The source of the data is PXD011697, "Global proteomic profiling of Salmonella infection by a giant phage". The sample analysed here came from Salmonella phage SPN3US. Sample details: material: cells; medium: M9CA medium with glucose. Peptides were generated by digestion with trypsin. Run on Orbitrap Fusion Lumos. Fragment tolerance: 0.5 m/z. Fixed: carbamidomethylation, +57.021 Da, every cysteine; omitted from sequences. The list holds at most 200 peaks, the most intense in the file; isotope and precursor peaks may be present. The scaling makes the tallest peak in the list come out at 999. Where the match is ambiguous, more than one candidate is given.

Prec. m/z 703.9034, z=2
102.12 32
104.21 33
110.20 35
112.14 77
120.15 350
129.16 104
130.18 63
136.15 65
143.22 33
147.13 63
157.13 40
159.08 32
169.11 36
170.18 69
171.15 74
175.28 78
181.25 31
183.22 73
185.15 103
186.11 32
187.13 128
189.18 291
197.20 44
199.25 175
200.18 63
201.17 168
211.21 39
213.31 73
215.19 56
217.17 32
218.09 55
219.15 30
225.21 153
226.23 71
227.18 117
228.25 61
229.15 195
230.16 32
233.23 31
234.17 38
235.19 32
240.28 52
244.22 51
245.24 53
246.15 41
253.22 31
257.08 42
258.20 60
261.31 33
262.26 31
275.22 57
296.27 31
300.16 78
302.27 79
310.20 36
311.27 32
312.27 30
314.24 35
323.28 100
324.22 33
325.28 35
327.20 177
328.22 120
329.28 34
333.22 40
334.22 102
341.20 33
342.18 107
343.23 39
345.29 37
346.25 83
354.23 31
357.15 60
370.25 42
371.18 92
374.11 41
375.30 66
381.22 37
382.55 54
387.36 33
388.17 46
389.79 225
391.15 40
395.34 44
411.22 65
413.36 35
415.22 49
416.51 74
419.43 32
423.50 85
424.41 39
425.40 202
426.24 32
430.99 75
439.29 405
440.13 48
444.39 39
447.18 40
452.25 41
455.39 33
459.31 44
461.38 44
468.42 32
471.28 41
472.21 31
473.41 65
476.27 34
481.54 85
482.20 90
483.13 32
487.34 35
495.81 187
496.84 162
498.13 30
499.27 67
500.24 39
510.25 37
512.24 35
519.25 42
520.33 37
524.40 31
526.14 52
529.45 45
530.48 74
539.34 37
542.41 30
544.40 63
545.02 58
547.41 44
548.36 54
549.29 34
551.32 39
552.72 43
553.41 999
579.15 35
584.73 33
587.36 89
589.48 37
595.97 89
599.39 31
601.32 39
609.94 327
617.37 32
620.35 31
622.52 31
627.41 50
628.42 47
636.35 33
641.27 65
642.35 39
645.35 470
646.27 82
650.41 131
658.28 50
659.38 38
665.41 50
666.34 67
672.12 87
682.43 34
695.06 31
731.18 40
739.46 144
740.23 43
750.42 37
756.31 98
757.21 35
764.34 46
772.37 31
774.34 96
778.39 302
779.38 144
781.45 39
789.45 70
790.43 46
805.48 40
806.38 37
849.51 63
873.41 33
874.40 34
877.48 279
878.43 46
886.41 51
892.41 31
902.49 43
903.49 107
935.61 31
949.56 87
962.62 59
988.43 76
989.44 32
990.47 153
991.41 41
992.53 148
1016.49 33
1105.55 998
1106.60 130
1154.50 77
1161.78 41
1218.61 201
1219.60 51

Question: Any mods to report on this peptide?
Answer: None.

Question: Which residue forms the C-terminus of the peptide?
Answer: G, glycine.

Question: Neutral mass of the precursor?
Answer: In daltons, 1405.792, from (m/z − 1.00728) × 2.

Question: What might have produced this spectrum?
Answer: IGRPPEQVLDILG
Chance of being right: 0.99

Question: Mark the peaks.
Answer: 189.18 is y2; 302.27 is y3; 310.20 is b3-NH3; 327.20 is b3; 389.79 is b7(2+); 439.29 is b8(2+); 495.81 is b9(2+); 553.41 is b10(2+); 609.94 is b11(2+) or y11-H2O(2+); 650.41 is b6; 739.46 is y7-H2O; 778.39 is b7; 779.38 is b7 isotope; 877.48 is b8; 878.43 is b8 isotope; 990.47 is b9; 991.41 is b9 isotope; 1105.55 is b10; 1106.60 is b10 isotope; 1218.61 is b11